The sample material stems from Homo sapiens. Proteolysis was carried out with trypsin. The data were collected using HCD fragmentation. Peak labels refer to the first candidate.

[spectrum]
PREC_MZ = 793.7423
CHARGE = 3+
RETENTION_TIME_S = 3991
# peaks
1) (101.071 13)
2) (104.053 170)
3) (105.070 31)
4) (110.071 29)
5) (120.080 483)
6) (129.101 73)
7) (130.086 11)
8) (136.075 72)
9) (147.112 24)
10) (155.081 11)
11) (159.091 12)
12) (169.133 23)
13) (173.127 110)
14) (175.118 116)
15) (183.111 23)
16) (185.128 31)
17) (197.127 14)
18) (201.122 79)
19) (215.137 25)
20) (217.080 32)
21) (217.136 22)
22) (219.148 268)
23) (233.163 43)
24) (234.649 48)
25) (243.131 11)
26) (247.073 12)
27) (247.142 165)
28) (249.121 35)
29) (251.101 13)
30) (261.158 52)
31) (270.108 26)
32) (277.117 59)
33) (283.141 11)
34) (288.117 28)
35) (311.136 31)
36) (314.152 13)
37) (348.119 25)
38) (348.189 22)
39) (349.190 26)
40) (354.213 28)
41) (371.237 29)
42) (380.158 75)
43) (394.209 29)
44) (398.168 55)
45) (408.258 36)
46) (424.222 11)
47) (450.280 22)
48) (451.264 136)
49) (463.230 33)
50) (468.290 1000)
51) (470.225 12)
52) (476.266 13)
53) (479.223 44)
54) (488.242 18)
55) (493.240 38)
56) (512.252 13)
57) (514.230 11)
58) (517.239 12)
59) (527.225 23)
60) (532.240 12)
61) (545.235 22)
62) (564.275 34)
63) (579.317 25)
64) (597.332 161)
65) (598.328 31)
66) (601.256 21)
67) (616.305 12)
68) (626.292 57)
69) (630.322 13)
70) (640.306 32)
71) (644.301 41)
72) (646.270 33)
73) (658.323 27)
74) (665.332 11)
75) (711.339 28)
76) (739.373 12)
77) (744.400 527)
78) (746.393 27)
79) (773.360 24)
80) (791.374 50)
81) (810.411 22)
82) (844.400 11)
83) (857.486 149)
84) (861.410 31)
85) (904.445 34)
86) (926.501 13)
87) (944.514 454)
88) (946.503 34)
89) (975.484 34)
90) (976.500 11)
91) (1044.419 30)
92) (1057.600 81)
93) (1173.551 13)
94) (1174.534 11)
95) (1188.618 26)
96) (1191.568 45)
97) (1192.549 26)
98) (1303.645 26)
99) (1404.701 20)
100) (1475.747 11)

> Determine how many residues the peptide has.
Length: 20 residues.

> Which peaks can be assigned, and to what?
- y1, 175.118
- y3, 371.237
- y4, 468.290
- y4++, 234.649
- y5, 597.332
- y6, 744.400
- y7, 857.486
- y8, 944.514
- y9, 1057.600
- y11, 1303.645
- y12, 1404.701
- y13, 1475.747
- b2, 247.142
- b3, 394.209
- b5, 644.301
- b6, 791.374
- b7, 904.445
- b8, 975.484
- b10, 1191.568
- y3-NH3, 354.213
- y4-H2O, 450.280
- y4-NH3, 451.264
- y5-H2O, 579.317
- y8-H2O, 926.501
- b4-H2O, 463.230
- b5-H2O, 626.292
- b6-H2O, 773.360
- b10-H2O, 1173.551
- a2, 219.148
- a5, 616.305
- internal PV-CO, 169.133
- internal IS-CO, 173.127
- internal IS-H2O, 183.111
- internal LA, 185.128
- internal PV, 197.127
- internal IS, 201.122
- internal TD, 217.080
- internal FL-CO, 233.163
- internal DM, 247.073
- internal FE-CO, 249.121
- internal SY, 251.101
- internal FL, 261.158
- internal ATD-H2O, 270.108
- internal FE, 277.117
- internal YF-CO, 283.141
- internal ATD, 288.117
- internal YF, 311.136
- internal TDM, 348.119
- internal SIF, 348.189
- internal FSY-H2O, 380.158
- internal FSY, 398.168
- internal YFL, 424.222
- internal FSYF, 545.235
- Imm-M, 104.053
- Imm-F, 120.080
- Imm-Y, 136.075

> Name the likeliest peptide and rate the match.
FVFSYFLATDMISIFEPPVR
P(correct): 99%